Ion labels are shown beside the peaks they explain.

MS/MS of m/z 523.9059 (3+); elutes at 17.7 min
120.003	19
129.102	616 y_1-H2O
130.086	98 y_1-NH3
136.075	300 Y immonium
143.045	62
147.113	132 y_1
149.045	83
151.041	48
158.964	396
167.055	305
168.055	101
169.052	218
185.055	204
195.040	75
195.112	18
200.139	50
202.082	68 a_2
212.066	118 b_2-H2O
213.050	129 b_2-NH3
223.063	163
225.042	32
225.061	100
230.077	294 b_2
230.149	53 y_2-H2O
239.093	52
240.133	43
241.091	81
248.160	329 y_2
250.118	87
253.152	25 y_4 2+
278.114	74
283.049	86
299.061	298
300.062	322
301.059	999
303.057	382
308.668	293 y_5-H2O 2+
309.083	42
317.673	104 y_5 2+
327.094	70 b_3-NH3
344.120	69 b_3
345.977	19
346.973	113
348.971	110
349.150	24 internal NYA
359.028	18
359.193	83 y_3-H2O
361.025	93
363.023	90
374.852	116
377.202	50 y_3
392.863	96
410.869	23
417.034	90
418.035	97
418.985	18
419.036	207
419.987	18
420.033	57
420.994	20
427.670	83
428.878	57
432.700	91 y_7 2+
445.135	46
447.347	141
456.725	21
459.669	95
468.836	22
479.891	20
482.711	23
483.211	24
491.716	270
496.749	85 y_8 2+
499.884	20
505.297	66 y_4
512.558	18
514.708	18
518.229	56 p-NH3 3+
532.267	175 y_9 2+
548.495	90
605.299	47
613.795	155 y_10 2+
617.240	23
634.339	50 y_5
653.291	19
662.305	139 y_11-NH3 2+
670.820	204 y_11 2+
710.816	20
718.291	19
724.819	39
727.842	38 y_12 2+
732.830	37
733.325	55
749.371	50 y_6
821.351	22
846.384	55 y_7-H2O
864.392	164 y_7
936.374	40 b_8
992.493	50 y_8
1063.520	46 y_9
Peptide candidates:
* DNNYAKDDEKETK, almost certain, 99%
Mods: none; Formula: C64H100N18O28; Calculated mass: 1568.6954 Da; Precursor mass error: +0.3 ppm; Intensity explained: 39%; Bond coverage: 12 of 12; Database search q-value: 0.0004; Residues whose order the peaks leave open: none

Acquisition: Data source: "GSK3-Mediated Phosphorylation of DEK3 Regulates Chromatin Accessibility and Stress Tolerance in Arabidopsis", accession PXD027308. The origin of the sample is Arabidopsis thaliana. Sample details: material: seedling nuclei; time: 10 days old; genotype: DEK3 T313A-GFP (phospho-null); treatment: GFP immunoprecipitation; extract: anti-GFP pull-down of cross-linked nuclear extract. The proteins underwent trypsin digestion. The measurements used Q Exactive as the mass spectrometer and HCD for fragmentation.